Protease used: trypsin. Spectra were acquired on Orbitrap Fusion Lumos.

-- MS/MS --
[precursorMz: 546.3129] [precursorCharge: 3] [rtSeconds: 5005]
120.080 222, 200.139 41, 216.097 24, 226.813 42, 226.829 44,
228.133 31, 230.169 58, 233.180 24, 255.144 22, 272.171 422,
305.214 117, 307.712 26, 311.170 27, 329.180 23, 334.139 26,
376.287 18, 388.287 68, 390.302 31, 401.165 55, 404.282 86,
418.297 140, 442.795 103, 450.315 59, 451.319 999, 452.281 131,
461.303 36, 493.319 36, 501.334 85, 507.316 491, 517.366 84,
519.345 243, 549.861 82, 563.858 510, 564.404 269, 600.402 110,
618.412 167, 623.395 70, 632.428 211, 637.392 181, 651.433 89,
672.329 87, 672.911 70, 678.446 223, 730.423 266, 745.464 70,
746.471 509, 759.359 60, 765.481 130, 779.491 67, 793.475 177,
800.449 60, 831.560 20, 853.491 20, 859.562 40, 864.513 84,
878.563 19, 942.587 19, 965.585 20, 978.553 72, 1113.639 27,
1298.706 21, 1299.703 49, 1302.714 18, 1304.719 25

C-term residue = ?
R, that is, arginine.

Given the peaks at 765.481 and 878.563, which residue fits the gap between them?
The gap amounts to 113.082; the matching residue is leucine or isoleucine (L/I) at residue mass 113.084.

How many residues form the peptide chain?
It has 12 residues.

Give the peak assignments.
272.171 y2
672.329 y6
759.359 y7
404.282 b1
517.366 b2
618.412 b3
765.481 b4
878.563 b5
255.144 y2-NH3
600.402 b3-H2O
376.287 a1
120.080 immonium F
305.214 intact tag

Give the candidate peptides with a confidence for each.
1) (tmtpro)-VLTFLSPTSDPR - 99%